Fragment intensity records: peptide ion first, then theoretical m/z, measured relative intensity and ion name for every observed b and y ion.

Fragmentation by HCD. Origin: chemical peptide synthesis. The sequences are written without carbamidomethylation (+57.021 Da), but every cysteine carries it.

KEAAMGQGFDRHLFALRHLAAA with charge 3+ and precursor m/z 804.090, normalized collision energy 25
161.092[2] = y2
258.145[10] = b2
329.182[13] = b3
400.219[11] = b4
482.272[5] = y5
531.260[15] = b5
588.281[5] = b6
596.282[7] = b11 2+
638.373[3] = y6
664.812[12] = b12 2+
688.407[39] = y12 2+
716.340[3] = b7
721.354[36] = b13 2+
745.921[5] = y13 2+
794.888[25] = b14 2+
819.455[3] = y14 2+
822.494[7] = y8
830.407[5] = b15 2+
847.966[21] = y15 2+
911.995[11] = y16 2+
940.506[71] = y17 2+
964.999[4] = b17 2+
969.563[21] = y9
1006.026[53] = y18 2+
1033.529[5] = b18 2+
1035.456[11] = b10
1041.544[41] = y19 2+
1077.063[100] = y20 2+
1082.647[5] = y10
1141.584[84] = y21 2+
1219.706[3] = y11

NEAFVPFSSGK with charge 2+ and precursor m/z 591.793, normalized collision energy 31
147.113[1] = y1
204.134[2] = y2
244.093[51] = b2
263.137[1] = y5 2+
291.166[6] = y3
311.663[2] = y6 2+
315.130[37] = b3
361.198[1] = y7 2+
378.198[13] = y4
434.732[1] = y8 2+
462.198[7] = b4
525.267[4] = y5
561.267[1] = b5
622.320[100] = y6
721.388[21] = y7
868.456[20] = y8
939.493[24] = y9
1068.536[1] = y10

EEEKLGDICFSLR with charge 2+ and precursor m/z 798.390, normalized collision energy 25
175.119[10] = y1
259.092[6] = b2
375.235[3] = y3
388.135[11] = b3
516.230[11] = b4
522.303[8] = y4
604.826[28] = y10 2+
629.314[31] = b5
669.348[60] = y11 2+
682.334[13] = y5
686.336[4] = b6
733.869[13] = y12 2+
795.418[38] = y6
801.362[17] = b7
910.445[16] = y7
967.467[100] = y8
1080.551[63] = y9
1208.646[4] = y10
1337.688[3] = y11

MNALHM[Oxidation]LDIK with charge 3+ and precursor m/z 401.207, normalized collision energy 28
147.113[40] = y1
246.091[12] = b2
260.197[100] = y2
284.139[1] = b5 2+
317.128[4] = b3
375.224[5] = y3
386.705[20] = y6 2+
443.247[11] = y7 2+
471.712[1] = b8 2+
478.765[14] = y8 2+
488.308[7] = y4
535.787[26] = y9 2+
567.271[1] = b5
635.343[13] = y5
772.402[18] = y6
885.486[5] = y7
942.417[1] = b8

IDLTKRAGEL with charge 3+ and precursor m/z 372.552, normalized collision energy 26
132.102[7] = y1
229.118[12] = b2
261.145[1] = y2
337.203[2] = y6 2+
342.202[1] = b3
387.727[17] = y7 2+
428.256[1] = b8 2+
444.269[24] = y8 2+
492.777[20] = b9 2+
501.783[100] = y9 2+
545.304[5] = y5
673.399[11] = y6
774.447[21] = y7

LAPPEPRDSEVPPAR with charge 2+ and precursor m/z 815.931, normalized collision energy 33
175.119[46] = y1
246.156[7] = y2
440.262[34] = y4
539.330[27] = y5
562.296[100] = y10 2+
723.870[84] = y13 2+
755.405[58] = y7
876.457[35] = b8
1092.532[37] = b10
1191.600[20] = b11

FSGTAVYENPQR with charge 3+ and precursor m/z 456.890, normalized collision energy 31
175.119[42] = y1
200.619[24] = y3 2+
235.108[7] = b2
257.640[3] = y4 2+
303.178[9] = y2
400.230[100] = y3
464.214[12] = b5
514.273[78] = y4
563.282[24] = b6
611.297[3] = y11 2+
643.316[68] = y5
806.379[47] = y6
905.448[5] = y7

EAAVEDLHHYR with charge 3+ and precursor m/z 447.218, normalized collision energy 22
175.119[1] = y1
201.087[2] = b2
238.124[1] = y3 2+
272.124[1] = b3
306.654[2] = y4 2+
338.182[1] = y2
363.196[8] = y5 2+
371.193[1] = b4
420.709[15] = y6 2+
475.241[4] = y3
485.230[100] = y7 2+
534.765[38] = y8 2+
570.283[36] = y9 2+
605.802[3] = y10 2+
612.300[2] = y4
615.262[1] = b6
725.384[1] = y5
840.411[1] = y6
969.454[1] = y7

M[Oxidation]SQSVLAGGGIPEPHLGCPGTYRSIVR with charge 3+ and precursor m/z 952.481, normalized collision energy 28
175.119[9] = y1
235.075[13] = b2
363.133[27] = b3
450.165[10] = b4
524.799[5] = y9 2+
549.234[12] = b5
633.325[8] = y11 2+
662.318[5] = b6
733.355[8] = b7
806.922[32] = y14 2+
919.970[58] = y16 2+
1005.023[8] = y18 2+
1033.534[17] = y19 2+
1062.044[100] = y20 2+
1097.563[89] = y21 2+
1154.105[91] = y22 2+
1203.639[20] = y23 2+
1247.155[24] = y24 2+
1311.184[5] = y25 2+

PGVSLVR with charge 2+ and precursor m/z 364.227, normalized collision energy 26
155.081[36] = b2
175.119[8] = y1
254.150[11] = b3
274.187[3] = y2
287.190[1] = y5 2+
341.182[2] = b4
387.271[7] = y3
454.266[2] = b5
474.303[49] = y4
553.334[1] = b6
573.372[31] = y5
630.393[100] = y6

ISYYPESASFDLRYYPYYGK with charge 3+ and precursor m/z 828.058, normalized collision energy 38
147.113[71] = y1
201.123[63] = b2
204.134[100] = y2
364.187[16] = b3
367.198[91] = y3
527.250[16] = b4
530.261[15] = y4
611.816[13] = y9 2+
627.314[70] = y5
790.377[8] = y6
865.415[11] = y14 2+
978.462[14] = y16 2+
1222.625[47] = y9
1337.652[11] = y10
1571.753[15] = y12
1729.822[18] = y14

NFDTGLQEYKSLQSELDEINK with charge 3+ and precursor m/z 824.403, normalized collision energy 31
147.113[66] = y1
261.156[100] = y2
262.119[45] = b2
374.240[18] = y3
377.146[67] = b3
478.193[18] = b4
503.282[43] = y4
538.267[84] = y9 2+
618.309[61] = y5
648.299[13] = b6
731.393[40] = y6
776.357[46] = b7
783.904[33] = y13 2+
860.436[37] = y7
905.400[14] = b8
912.455[48] = y15 2+
947.468[98] = y8
997.507[73] = y17 2+
1048.031[64] = y18 2+
1075.527[58] = y9
1105.545[61] = y19 2+
1188.611[24] = y10
1275.643[76] = y11
1403.738[36] = y12
1695.844[14] = y14

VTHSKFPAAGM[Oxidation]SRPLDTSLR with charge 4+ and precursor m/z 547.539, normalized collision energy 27
175.119[4] = y1
201.123[19] = b2
338.182[10] = b3
350.692[19] = b6 2+
399.219[17] = b7 2+
434.737[27] = b8 2+
440.563[5] = y12 3+
470.256[17] = b9 2+
476.283[15] = y4
496.593[100] = y14 3+
545.615[12] = y15 3+
553.309[7] = b5
571.291[5] = b16 3+
596.311[18] = y10 2+
617.324[24] = y17 3+
624.822[40] = y11 2+
660.340[83] = y12 2+
663.011[81] = y18 3+
695.859[38] = y13 2+
696.693[19] = y19 3+
700.378[17] = b6
744.385[49] = y14 2+
817.920[7] = y15 2+